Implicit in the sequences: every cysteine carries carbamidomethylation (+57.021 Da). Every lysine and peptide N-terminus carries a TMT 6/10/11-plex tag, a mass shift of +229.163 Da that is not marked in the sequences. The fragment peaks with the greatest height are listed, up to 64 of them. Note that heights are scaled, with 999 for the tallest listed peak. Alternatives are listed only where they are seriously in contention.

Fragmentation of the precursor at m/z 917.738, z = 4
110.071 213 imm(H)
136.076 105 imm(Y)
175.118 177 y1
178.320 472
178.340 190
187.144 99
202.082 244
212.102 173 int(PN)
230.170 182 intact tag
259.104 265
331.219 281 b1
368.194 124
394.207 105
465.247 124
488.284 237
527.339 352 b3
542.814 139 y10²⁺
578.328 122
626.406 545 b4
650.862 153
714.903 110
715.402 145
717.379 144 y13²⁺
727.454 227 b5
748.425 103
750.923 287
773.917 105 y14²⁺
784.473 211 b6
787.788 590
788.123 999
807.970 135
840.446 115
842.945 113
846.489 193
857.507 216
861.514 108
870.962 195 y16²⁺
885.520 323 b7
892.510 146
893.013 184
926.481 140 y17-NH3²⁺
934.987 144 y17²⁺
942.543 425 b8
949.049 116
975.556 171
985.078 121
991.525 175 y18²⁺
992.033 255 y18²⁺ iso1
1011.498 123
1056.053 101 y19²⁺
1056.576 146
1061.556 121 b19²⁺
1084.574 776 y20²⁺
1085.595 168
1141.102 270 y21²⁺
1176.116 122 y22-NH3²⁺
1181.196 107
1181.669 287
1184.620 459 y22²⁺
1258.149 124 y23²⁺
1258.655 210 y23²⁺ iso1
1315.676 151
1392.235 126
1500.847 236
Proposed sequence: TPVVTGTGPNFSLGELQGHLAYDLNPASTGLRR
Probability: 0.98
Formula: C159[13C]4H260N45[15N]O50; Explained intensity: 48%; From protein: Nuclear factor 1 C-type (NFIC, P08651); Species: Homo sapiens; Observed mass: 3666.923 Da

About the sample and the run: Species: Homo sapiens. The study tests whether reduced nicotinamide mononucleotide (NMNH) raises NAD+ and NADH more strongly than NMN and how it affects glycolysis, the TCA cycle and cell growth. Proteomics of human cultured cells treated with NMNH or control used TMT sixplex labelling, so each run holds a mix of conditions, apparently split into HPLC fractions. Recorded for this sample: material: cultured cells. Digestion protease: trypsin. The spectra come from Orbitrap Fusion Lumos, and fragmentation was by HCD.